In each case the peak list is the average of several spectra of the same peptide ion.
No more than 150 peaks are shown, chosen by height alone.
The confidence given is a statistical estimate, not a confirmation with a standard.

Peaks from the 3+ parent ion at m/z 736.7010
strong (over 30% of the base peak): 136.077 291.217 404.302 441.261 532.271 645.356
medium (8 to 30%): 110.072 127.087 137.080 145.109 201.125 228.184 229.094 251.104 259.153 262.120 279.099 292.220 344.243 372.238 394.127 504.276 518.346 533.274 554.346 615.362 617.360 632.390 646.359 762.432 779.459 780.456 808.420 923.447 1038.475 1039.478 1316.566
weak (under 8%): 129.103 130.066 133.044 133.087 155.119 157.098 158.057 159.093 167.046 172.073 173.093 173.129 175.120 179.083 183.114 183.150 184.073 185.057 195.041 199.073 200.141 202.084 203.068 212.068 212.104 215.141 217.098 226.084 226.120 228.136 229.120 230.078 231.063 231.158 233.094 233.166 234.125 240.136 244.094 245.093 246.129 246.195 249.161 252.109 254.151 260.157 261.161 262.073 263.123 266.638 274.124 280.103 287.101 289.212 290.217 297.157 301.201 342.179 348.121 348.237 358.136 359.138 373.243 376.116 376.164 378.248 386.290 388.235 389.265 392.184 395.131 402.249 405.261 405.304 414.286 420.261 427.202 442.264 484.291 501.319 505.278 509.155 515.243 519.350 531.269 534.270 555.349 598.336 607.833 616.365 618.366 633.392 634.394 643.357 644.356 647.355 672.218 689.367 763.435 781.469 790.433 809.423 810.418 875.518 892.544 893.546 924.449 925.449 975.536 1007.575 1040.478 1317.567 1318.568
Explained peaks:
ion	m/z
y1	291.217
y2	404.302
y3	518.346
y4	632.390
y5	779.459
y6	892.544
y7	1007.575
b1	259.153
b2	372.238
b3	532.271
b4	645.356
b5	808.420
b6	923.447
b7	1038.475
b9	1316.566
y2-H2O	386.290
y3-NH3	501.319
y4-NH3	615.362
y5-NH3	762.432
y6-NH3	875.518
b3-NH3	515.243
a1	231.158
a2	344.243
a4	617.360
int. NL-CO	200.141
int. DI-CO	201.125
int. DD-CO	203.068
int. NL	228.136
int. NN	229.094
int. DI	229.120
int. DD	231.063
int. IF-CO	233.166
int. FN-CO	234.125
int. IC(+57.02)-CO	246.129
int. YD-CO	251.104
int. IF	261.161
int. FN	262.120
int. IC(+57.02)	274.124
int. YD	279.099
int. NNL	342.179
int. FNN	376.164
int. LYD	392.184
int. YDD	394.127
int. DDYD	509.155
Imm-C(cam)	133.044
Imm-Y	136.077
intact tag	145.109
Imm-Y isotope	137.080
int. YD-CO isotope	252.109
b1 isotope	260.157
int. FN isotope	263.123
int. YD isotope	280.103
y1 isotope	292.220
b2 isotope	373.243
int. YDD isotope	395.131
y2 isotope	405.304
y3 isotope	519.350
b3 isotope	533.274
b3 2nd isotope	534.270
y4-NH3 isotope	616.365
a4 isotope	618.366
y4 isotope	633.392
y4 2nd isotope	634.394
b4 isotope	646.359
b4 2nd isotope	647.355
y5-NH3 isotope	763.435
y5 isotope	780.456
y5 2nd isotope	781.469
b5 isotope	809.423
b5 2nd isotope	810.418
y6 isotope	893.546
b6 isotope	924.449
b6 2nd isotope	925.449
b7 isotope	1039.478
b7 2nd isotope	1040.478
b9 isotope	1317.567
b9 2nd isotope	1318.568
Top candidate: (+144.10)-NIC(+57.02)LYDDYDIFNNLK(+144.10), firm, 99%
Modifications: an iTRAQ 4-plex tag on the N-terminus, carbamidomethylation on C3 and an iTRAQ 4-plex tag on K15
Molecular formula: C94[13C]6H150N22[15N]2O30S
Monoisotopic mass: 2207.0812 Da
Bonds covered: 14 of 14
Order not shown by the fragments: none

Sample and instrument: Derived from Plasmodium falciparum. Method used for fragmentation: HCD.